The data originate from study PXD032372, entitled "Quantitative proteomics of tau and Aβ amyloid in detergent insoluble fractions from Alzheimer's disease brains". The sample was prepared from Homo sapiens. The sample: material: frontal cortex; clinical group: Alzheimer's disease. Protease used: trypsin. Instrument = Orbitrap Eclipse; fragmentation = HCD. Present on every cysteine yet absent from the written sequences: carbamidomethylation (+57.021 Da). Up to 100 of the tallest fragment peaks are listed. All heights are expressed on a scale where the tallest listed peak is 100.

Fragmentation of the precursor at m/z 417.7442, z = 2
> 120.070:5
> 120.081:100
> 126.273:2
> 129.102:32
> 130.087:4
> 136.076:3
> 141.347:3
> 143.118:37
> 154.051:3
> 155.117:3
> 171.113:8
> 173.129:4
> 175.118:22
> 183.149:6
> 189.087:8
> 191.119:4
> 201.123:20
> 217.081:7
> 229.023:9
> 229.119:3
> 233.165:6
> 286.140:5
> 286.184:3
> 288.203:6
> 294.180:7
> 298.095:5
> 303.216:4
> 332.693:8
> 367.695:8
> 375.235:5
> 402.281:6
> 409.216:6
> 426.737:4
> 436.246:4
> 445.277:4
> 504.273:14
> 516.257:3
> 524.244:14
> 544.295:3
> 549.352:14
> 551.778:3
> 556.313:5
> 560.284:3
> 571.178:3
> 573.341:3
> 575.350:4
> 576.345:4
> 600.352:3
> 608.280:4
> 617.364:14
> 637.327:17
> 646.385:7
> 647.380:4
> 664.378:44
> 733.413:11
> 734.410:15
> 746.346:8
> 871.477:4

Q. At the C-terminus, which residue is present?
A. R, arginine.

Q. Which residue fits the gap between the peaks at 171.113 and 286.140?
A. The gap comes to 115.027. The residue that fits is aspartate (D), residue mass 115.027.

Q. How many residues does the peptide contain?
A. Peptide length = 7 residues.

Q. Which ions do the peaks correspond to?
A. {"175.12": "y1 +R", "303.22": "y2 +K", "402.28": "y3 +V", "549.35": "y4 +F", "664.38": "y5 +D", "332.69": "y5^2", "171.11": "b2 +GI", "286.14": "b3 +D", "286.18": "y2-NH3", "143.12": "a2", "201.12": "int. ID-CO", "229.12": "int. ID", "120.08": "imm(F)"}

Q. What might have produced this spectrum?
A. GIDFVKR
ID confidence: good

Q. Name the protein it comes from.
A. Sodium channel protein type 2 subunit alpha (SCN2A, Q99250), residues 1013 to 1019; the same sequence is also encoded elsewhere (other genes: 1).

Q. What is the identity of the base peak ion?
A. That's imm(F) at m/z 120.081, in other words the immonium ion of phenylalanine.

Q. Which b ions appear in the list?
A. b2 and b3.

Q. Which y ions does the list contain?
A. y1, y2, y3, y4 and y5.